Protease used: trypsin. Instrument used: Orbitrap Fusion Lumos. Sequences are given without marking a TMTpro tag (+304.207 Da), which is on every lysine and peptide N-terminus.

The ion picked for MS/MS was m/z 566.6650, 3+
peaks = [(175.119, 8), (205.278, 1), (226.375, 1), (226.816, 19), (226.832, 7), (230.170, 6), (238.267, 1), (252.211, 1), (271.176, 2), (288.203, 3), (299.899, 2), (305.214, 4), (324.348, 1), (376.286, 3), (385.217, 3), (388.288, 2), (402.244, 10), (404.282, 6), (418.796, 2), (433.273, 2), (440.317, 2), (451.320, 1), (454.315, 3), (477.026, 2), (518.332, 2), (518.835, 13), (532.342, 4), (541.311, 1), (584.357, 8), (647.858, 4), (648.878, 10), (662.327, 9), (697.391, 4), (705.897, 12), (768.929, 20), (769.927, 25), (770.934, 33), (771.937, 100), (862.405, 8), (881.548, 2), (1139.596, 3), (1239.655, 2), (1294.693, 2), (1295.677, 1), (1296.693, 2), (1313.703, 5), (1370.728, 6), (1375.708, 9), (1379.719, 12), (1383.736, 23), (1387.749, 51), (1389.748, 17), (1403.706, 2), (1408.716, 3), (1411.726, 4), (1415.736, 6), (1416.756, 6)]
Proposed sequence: VKAEMENLR
Posterior probability: 99%
Runners-up: none found
Modifications: only the fixed ones; Elemental formula: C61[13C]14H130N16[15N]4O21S; Precursor mass error: -3.5 ppm; Matched intensity: 23%; Cleavages seen: 8 of 8; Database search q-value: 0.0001; Measured neutral mass: 1696.973 Da
Annotated peaks:
m/z 175.12: y1
m/z 271.18: y2-NH3
m/z 288.20: y2
m/z 305.21: tag ion
m/z 376.29: a1
m/z 385.22: y3-NH3
m/z 402.24: y3
m/z 404.28: b1
m/z 418.80: b2++
m/z 454.32: b3++
m/z 518.84: b4++
m/z 584.36: b5++
m/z 647.86: y8++
m/z 648.88: b6++
m/z 662.33: y5
m/z 697.39: b7-NH3++
m/z 705.90: b7++
m/z 862.41: y7
m/z 1294.69: y8